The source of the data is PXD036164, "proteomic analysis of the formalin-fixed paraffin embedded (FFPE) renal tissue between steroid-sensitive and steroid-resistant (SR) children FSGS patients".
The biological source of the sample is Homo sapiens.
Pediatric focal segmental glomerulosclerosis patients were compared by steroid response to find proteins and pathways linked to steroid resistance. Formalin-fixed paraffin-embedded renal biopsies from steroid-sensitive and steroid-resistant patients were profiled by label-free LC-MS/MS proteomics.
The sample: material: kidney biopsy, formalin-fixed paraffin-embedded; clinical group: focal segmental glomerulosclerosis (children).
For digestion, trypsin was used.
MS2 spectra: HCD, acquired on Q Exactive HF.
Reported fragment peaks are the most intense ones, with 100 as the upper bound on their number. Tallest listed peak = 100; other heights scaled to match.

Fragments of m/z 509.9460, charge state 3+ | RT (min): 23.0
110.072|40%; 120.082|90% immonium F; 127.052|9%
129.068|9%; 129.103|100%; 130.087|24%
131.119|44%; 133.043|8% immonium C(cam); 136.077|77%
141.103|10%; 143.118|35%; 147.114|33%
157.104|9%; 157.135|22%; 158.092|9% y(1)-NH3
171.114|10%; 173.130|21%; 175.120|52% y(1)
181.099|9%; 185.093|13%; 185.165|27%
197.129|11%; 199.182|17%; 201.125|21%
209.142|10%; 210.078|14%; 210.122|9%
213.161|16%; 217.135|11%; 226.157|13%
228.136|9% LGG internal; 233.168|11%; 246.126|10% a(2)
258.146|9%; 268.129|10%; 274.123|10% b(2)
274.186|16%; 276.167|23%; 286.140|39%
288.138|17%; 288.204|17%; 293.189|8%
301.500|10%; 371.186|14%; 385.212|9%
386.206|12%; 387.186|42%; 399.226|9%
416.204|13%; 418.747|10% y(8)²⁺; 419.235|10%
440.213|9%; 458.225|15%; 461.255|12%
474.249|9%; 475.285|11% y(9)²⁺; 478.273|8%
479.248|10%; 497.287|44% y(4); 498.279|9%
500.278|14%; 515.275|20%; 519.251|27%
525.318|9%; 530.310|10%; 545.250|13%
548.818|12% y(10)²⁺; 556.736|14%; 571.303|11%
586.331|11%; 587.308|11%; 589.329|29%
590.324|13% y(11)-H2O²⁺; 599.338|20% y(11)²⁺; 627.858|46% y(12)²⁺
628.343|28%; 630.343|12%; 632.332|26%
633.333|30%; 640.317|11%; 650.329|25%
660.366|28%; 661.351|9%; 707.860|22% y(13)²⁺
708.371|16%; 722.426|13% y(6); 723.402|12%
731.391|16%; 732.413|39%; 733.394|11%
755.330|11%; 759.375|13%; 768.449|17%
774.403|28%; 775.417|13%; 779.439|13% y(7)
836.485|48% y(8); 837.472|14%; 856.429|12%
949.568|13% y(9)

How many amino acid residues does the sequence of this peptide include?
Its length is 14 residues.

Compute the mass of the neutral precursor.
1526.816 Da, the result of (m/z minus 1.00728) times 3.

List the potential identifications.
LC[+57.0215]GTFLGGPKPPQR - 99%

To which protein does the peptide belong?
Cathepsin B (CTSB, P07858), residues 58 to 71.

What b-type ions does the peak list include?
b2.

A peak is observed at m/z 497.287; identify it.
Peak at m/z 497.287, assigned y(4): the last 4 residues (PPQR), charge 1+.